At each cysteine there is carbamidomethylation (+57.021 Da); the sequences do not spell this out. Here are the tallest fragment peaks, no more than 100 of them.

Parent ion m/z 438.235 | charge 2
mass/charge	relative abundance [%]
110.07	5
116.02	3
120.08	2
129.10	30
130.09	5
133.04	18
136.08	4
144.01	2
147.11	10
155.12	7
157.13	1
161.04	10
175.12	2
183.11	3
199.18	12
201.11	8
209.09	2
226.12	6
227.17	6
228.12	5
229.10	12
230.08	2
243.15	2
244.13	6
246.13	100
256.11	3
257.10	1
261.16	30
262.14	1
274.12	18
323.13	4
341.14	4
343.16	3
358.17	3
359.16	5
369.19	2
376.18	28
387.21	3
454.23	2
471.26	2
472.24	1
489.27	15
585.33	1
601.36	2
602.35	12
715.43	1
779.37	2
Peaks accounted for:
* 246.13 = a(2)
* 129.10 = y(1)-H2O
* 274.12 = b(2)
* 133.04 = a(1)
* 489.27 = y(4)
* 199.18 = int II-CO
* 602.35 = y(5)
* 147.11 = y(1)
* 227.17 = int II
* 244.13 = y(2)-H2O
* 130.09 = y(1)-NH3
* 387.21 = b(3)
* 343.16 = int NLD
* 256.11 = b(2)-H2O
* 471.26 = y(4)-H2O
* 369.19 = b(3)-H2O
* 472.24 = y(4)-NH3
* 715.43 = y(6)
* 585.33 = y(5)-NH3
* 262.14 = y(2)
Peptide call: CIINLDK
Match confidence: high, 85%
Close rivals: CIILNDK [very low, 15%]
Modified residues: only the fixed ones; Backbone bonds with an ion: 5 of 6; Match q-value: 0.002; From protein: Nuclear receptor-interacting protein 3 (NRIP3, Q9NQ35); Protein's organism: Homo sapiens; Neutral mass: 874.455 Da; Order not shown by the fragments: N4-L5

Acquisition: In terms of species, the sample is from Homo sapiens. Cleaved with trypsin. The peptide ions were fragmented by HCD; the mass spectrometer was LTQ Orbitrap Velos.